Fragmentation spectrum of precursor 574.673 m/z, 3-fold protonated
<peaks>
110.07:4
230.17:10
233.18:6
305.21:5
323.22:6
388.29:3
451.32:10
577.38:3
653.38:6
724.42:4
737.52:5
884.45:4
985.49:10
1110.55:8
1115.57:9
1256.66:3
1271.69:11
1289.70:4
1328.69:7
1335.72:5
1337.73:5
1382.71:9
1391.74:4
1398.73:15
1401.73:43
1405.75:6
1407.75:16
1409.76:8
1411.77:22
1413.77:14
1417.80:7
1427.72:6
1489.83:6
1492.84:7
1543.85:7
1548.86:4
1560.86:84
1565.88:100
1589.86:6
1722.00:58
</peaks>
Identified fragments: 1722.00 prec; 1271.69 b6; 451.32 y1; 985.49 y6; 653.38 y3; 305.21 cleaved tag; 737.52 b1; 884.45 y5; 724.42 y4
Suggested sequence: [TMTpro]-K[TMTpro]TC[Carbamidomethyl]ASDK[TMTpro]
Confidence in the match: very likely, 90%
Calculated mass: 1720.9963 Da
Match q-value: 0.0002
Protein match: Unconventional myosin-Id (Myo1d, Q63357)
Neutral mass: 1720.997 Da

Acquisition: Organism(s): Rattus norvegicus. Sample details: material: hippocampus; time: young adult (8 weeks old at start); tmt mix: ethanol gavage and water gavage rats; fraction: 11. For digestion, trypsin was used. Spectra were acquired on Q Exactive HF.